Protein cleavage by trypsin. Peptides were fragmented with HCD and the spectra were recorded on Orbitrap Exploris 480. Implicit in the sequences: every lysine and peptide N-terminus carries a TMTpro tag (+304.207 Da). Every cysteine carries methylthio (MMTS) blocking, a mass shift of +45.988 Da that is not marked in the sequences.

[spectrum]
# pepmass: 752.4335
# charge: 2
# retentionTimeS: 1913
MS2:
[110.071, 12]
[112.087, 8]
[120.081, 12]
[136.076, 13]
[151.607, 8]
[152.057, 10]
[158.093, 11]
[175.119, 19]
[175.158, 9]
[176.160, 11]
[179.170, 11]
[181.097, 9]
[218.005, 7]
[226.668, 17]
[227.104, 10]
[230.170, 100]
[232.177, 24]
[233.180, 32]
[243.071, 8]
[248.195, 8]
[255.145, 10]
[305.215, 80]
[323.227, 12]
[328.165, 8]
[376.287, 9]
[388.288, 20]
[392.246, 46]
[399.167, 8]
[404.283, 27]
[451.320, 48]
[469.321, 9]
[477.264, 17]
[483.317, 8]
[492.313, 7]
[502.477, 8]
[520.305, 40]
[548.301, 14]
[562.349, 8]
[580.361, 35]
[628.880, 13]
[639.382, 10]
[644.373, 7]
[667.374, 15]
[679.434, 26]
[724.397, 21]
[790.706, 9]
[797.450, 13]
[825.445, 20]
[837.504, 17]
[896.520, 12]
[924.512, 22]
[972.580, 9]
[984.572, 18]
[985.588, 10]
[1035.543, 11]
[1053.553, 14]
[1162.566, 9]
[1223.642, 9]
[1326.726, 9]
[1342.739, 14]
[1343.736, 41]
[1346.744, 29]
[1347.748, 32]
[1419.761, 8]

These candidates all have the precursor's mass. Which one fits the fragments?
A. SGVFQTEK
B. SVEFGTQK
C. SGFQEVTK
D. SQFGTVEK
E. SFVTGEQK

D, that is, SQFGTVEK.

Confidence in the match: 99%
Peak annotations:
  451.320 y1
  580.361 y2
  679.434 y3
  837.504 y5
  984.572 y6
  392.246 b1
  520.305 b2
  667.374 b3
  724.397 b4
  825.445 b5
  924.512 b6
  1053.553 b7
  562.349 y2-H2O
  548.301 y7-NH3(2+)
  1035.543 b7-H2O
  492.313 a2
  639.382 a3
  797.450 a5
  896.520 a6
  120.081 F immonium
  305.215 cleaved tag